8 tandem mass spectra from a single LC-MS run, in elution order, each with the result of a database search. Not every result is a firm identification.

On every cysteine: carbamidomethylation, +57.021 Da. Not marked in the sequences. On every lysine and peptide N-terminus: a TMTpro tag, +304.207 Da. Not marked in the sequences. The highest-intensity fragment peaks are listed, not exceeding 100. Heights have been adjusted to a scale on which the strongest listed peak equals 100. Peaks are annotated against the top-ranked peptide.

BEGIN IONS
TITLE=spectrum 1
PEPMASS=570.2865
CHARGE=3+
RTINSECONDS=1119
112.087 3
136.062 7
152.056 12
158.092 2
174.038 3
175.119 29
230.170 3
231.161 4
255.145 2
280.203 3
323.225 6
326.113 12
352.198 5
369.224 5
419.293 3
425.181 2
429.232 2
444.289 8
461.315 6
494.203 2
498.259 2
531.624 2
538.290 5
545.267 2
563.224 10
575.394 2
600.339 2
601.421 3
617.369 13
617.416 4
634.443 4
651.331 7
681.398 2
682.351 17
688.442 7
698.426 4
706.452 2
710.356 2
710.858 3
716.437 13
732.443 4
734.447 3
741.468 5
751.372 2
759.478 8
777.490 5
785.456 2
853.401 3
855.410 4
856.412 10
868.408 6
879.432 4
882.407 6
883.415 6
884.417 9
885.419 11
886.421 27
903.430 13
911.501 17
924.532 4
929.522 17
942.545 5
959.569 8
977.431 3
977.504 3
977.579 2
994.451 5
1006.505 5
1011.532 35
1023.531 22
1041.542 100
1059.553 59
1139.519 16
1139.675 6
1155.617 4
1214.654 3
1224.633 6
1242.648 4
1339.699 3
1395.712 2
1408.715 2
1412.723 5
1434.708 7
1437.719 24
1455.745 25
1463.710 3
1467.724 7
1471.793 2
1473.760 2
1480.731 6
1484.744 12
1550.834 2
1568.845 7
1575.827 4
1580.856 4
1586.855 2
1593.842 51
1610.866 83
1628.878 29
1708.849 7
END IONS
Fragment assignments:
175.119  y1 +R
369.224  y3 +PP
682.351  y6 +PES
425.181  y7 2+ +S(ph)
461.315  b1 +R
231.161  b1 2+
617.416  b2 +R
732.443  b3 +D
158.092  y1-NH3
255.145  y2-NH3
352.198  y3-NH3
751.372  y7-H3PO4
879.432  y8-H3PO4
994.451  y9-H3PO4
929.522  b5-H3PO4
1155.617  b7-H3PO4
1242.648  b8-H3PO4
1339.699  b9-H3PO4
1708.849  precursor
112.087  imm. R-NH3
Shortlist:
- RRDQS(ph)PESPPR: strong
Taxon: Mus musculus
Observed mass: 1707.838 Da
Stretches of unproven order: P6-S8

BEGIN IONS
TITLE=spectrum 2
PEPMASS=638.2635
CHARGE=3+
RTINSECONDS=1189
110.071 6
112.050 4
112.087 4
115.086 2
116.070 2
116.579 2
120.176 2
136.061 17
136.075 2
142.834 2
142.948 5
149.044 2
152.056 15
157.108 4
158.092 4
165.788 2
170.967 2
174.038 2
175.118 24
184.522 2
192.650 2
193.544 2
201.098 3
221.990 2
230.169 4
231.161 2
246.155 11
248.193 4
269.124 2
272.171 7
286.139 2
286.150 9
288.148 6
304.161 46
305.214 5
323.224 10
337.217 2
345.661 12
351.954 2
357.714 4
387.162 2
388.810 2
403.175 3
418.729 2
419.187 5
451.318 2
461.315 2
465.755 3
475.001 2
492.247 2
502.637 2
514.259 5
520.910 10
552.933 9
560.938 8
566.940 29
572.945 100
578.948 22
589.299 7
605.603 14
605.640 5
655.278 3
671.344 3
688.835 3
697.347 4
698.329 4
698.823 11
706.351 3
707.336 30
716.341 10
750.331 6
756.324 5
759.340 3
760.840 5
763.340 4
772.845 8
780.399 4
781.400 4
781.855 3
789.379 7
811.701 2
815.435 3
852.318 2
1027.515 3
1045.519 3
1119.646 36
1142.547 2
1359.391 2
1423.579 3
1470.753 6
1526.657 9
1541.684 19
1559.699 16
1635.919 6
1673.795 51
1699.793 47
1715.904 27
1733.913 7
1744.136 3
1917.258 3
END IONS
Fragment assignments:
175.118  y1 +R
304.161  y2 +E
419.187  y3 +D
288.148  y4 2+ +R
345.661  y5 2+ +D
403.175  y6 2+ +D
461.315  b1 +R
231.161  b1 2+
157.108  y1-H2O
158.092  y1-NH3
286.150  y2-H2O
357.714  b4-H3PO4 2+
756.324  b10-H3PO4 2+
605.603  precursor-H3PO4 3+
112.087  imm. R-NH3
305.214  whole tag
Shortlist:
- RS(ph)PSS(ph)EDDRDER: moderate
- RS(ph)PS(ph)SEDDRDER: very weak
- RSPS(ph)S(ph)EDDRDER: very weak
The doubt is over which residue is modified.
Taxon: Mus musculus
Observed mass: 1911.769 Da

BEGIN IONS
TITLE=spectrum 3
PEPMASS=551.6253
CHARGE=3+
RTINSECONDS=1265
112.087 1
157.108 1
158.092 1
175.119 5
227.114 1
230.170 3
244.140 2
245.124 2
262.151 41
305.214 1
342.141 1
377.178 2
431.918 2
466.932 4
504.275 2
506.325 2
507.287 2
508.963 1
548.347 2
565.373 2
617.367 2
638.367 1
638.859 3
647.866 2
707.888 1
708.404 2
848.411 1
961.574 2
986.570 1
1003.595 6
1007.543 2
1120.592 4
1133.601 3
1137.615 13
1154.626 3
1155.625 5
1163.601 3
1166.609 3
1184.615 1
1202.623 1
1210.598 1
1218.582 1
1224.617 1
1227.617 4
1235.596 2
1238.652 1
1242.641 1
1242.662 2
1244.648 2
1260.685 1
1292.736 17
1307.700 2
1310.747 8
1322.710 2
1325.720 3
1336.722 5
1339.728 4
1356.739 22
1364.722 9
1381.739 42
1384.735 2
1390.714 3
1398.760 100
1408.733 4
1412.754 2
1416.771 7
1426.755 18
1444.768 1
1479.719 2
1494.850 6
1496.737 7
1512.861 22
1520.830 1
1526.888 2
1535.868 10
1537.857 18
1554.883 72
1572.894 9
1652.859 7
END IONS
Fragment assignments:
175.119  y1 +R
262.151  y2 +S
377.178  y3 +D
548.347  b2 +SR
157.108  y1-H2O
158.092  y1-NH3
244.140  y2-H2O
245.124  y2-NH3
1007.543  y6-H3PO4
504.275  y6-H3PO4 2+
617.367  b3-H3PO4
1652.859  precursor
112.087  imm. R-NH3
305.214  whole tag
Shortlist:
- SRS(ph)KEDSR: strong
Taxon: Mus musculus
Observed mass: 1651.854 Da
Stretches of unproven order: S1-R2, S3-E5

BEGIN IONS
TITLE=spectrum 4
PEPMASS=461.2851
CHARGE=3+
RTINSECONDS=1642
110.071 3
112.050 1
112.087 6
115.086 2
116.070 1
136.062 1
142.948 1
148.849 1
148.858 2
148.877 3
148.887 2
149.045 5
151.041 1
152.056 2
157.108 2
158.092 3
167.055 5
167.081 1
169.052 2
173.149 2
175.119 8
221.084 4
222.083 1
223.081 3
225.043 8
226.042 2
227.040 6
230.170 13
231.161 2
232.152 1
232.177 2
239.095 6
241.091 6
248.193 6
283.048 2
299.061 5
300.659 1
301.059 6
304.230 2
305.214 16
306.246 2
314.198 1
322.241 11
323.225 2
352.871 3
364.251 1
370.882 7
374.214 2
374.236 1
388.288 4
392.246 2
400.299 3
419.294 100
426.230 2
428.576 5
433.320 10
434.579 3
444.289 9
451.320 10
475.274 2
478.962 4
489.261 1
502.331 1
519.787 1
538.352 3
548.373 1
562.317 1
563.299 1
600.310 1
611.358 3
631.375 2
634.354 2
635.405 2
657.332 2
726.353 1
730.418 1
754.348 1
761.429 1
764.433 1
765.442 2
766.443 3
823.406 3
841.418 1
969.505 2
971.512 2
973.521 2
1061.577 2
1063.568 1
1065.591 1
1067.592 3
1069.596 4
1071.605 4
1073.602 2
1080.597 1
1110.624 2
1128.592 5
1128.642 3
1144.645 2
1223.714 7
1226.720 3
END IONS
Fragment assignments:
451.320  y1 +K
538.352  y2 +S
635.405  y3 +P
231.161  b1 2+ +R
730.418  b4-NH3
433.320  a1
112.087  imm. R-NH3
305.214  whole tag
Shortlist:
- RTANPSK: strong
Taxon: Mus musculus
Observed mass: 1380.833 Da
Stretches of unproven order: T2-N4

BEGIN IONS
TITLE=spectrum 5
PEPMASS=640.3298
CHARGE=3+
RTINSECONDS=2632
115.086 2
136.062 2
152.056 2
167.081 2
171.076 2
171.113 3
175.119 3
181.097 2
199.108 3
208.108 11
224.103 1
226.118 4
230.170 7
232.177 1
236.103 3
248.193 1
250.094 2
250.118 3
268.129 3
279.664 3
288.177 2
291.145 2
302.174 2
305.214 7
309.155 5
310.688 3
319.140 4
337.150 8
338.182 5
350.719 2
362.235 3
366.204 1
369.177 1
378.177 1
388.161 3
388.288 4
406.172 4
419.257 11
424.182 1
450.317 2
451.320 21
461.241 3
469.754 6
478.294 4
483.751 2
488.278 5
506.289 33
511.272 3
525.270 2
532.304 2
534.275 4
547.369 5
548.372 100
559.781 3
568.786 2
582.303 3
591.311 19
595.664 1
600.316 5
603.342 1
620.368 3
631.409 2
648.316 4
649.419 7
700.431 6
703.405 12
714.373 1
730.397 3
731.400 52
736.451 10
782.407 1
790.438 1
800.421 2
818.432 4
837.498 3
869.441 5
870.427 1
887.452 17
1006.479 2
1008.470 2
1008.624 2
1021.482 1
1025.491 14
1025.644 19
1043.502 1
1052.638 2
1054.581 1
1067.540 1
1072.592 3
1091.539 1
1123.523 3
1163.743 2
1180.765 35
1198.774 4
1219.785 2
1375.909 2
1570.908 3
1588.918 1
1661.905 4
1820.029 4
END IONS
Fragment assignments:
451.320  y1 +K
548.372  y2 +P
649.419  y3 +T
736.451  y4 +S
837.498  y5 +T
419.257  b1 +N
506.289  b2 +S
603.342  b3 +P
731.400  b4 +Q
818.432  b5 +S
631.409  y3-H2O
488.278  b2-H2O
714.373  b4-NH3
800.421  b5-H2O
887.452  b6-H3PO4
478.294  a2
703.405  a4
790.438  a5
171.113  PT-CO internal
181.097  PT-H2O internal
199.108  PT internal
226.118  PQ internal
305.214  whole tag
Shortlist:
- NSPQSS(ph)PTSTPK: very strong
Taxon: Mus musculus
Observed mass: 1917.968 Da
Stretches of unproven order: S6-P7

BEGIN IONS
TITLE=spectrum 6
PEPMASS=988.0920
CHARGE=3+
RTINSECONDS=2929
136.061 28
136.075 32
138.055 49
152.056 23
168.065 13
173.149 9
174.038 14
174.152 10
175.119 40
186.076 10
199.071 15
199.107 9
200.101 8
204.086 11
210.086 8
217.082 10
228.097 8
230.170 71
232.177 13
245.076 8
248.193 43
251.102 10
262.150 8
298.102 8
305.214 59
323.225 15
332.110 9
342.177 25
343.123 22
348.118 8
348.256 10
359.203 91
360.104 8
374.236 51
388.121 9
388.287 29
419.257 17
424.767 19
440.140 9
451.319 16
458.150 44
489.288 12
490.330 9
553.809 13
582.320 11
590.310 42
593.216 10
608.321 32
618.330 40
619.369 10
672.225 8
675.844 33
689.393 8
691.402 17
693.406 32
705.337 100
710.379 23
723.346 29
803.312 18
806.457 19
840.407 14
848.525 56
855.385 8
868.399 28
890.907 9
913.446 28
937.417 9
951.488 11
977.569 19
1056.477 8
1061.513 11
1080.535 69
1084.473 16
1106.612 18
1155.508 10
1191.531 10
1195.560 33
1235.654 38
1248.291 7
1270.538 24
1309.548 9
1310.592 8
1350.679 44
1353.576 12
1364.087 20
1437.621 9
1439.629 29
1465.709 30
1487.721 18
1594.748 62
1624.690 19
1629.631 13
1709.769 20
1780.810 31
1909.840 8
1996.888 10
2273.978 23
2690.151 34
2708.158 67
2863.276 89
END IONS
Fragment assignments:
175.119  y1 +R
262.150  y2 +S
359.203  y3 +P
848.525  y5 +GK
424.767  y5 2+
977.569  y6 +E
489.288  y6 2+
1106.612  y7 +E
553.809  y7 2+
1235.654  y8 +E
618.330  y8 2+
1350.679  y9 +D
675.844  y9 2+
1465.709  y10 +D
1594.748  y11 +E
1709.769  y12 +D
855.385  y12 2+
1780.810  y13 +A
890.907  y13 2+
1909.840  y14 +E
1996.888  y15 +S
803.312  b4
342.177  y3-NH3
590.310  b3-H3PO4
705.337  b4-H3PO4
868.399  b5-H3PO4
1084.473  b7-H3PO4
1155.508  b8-H3PO4
1270.538  b9-H3PO4
1629.631  b12-H3PO4
2690.151  b19-H3PO4
199.071  TD-H2O internal
217.082  TD internal
245.076  DE internal
251.102  YS internal
332.110  TDD internal
360.104  DED internal
490.330  GK internal
619.369  EGK internal
136.075  imm. Y
305.214  whole tag
Shortlist:
- S(ph)TDDYSEADEDDEEEGKPSR: strong
Taxon: Mus musculus
Observed mass: 2961.254 Da
Stretches of unproven order: S1-D4, G16-K17

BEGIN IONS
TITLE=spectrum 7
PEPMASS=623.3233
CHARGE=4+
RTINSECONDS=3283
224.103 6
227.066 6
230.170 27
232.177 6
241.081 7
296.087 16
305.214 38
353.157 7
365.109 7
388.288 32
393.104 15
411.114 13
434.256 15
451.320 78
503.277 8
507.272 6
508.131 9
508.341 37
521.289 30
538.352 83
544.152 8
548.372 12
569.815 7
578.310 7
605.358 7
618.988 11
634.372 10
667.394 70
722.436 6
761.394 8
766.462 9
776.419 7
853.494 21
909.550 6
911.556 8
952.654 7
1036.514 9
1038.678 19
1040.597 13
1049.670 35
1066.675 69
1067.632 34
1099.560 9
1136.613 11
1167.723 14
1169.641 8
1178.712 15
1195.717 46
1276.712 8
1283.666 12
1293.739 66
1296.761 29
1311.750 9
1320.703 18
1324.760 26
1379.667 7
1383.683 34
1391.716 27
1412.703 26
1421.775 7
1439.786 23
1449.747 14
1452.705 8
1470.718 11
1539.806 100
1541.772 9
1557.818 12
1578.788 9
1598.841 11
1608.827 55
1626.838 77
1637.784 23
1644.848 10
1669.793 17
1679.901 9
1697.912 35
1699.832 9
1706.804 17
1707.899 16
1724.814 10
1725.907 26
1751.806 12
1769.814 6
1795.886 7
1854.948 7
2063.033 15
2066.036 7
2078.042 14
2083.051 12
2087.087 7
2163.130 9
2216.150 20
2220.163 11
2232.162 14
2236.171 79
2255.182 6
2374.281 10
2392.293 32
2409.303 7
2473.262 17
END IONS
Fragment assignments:
451.320  y1 +K
538.352  y2 +S
667.394  y3 +E
766.462  y4 +V
853.494  y5 +S
1099.560  y7 +MD
1391.716  b6
1637.784  b8 +MD
1724.814  b9 +S
1049.670  b4-H3PO4
1178.712  b5-H3PO4
1293.739  b6-H3PO4
1539.806  b8-H3PO4
1626.838  b9-H3PO4
1706.804  b9-H2O
1725.907  b10-H3PO4
1854.948  b11-H3PO4
952.654  a3
305.214  whole tag
Shortlist:
- RSKS(ph)EDMDSVESK: weak
- RS(ph)KSEDMDSVESK: very weak
The doubt is over which residue is modified.
Taxon: Mus musculus
Observed mass: 2489.264 Da

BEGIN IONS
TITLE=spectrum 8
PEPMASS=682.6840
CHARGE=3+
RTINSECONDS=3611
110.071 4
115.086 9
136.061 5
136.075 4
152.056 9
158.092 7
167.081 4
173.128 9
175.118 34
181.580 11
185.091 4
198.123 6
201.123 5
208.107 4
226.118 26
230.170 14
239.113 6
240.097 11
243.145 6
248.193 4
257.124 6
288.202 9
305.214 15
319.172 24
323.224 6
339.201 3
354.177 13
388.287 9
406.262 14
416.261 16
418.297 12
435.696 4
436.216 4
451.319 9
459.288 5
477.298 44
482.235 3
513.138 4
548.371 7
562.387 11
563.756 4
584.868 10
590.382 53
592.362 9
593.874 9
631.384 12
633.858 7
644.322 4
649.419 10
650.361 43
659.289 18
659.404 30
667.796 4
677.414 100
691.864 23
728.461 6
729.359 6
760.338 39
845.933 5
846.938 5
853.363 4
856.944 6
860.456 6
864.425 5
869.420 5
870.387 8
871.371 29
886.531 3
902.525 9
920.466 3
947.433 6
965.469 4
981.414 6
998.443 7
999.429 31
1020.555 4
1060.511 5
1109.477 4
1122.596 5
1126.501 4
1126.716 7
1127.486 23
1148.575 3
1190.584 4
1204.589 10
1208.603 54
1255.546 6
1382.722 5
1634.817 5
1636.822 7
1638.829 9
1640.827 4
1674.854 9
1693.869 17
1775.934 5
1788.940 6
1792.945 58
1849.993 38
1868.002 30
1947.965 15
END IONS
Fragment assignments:
175.118  y1 +R
288.202  y2 +I
416.261  y4 +GA
659.289  y5 +Y(ph)
760.338  y6 +T
406.262  b1 +T
477.298  b2 +A
590.382  b3 +L
677.414  b4 +S
902.525  b6 +PQ
158.092  y1-NH3
870.387  y7-H2O
871.371  y7-NH3
435.696  y7-H2O 2+
998.443  y8-H2O
999.429  y8-NH3
1126.501  y9-H2O
1127.486  y9-NH3
563.756  y9-H2O 2+
1255.546  y10-NH3
459.288  b2-H2O
659.404  b4-H2O
562.387  a3
649.419  a4
167.081  SP-H2O internal
173.128  LS-CO internal
185.091  SP internal
198.123  PQ-CO internal
201.123  LS internal
226.118  PQ internal
257.124  QQ internal
354.177  PQQ internal
482.235  PQQQ internal
136.075  imm. Y
305.214  whole tag
Shortlist:
- TALSPQQQQTY(ph)GAIR: very strong
Taxon: Mus musculus
Observed mass: 2045.030 Da
Stretches of unproven order: P5-Q6, G12-A13

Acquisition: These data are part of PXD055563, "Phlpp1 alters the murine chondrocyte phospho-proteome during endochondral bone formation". Organism(s): Mus musculus. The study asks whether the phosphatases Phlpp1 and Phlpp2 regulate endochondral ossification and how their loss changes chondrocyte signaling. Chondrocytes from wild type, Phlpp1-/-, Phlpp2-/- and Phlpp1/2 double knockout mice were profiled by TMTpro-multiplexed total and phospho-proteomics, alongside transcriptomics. Sample conditions: material: chondrocytes; extract: phosphopeptide enriched (Fe-NTA); fraction: 08. Digested with trypsin. Run on Orbitrap Fusion Lumos.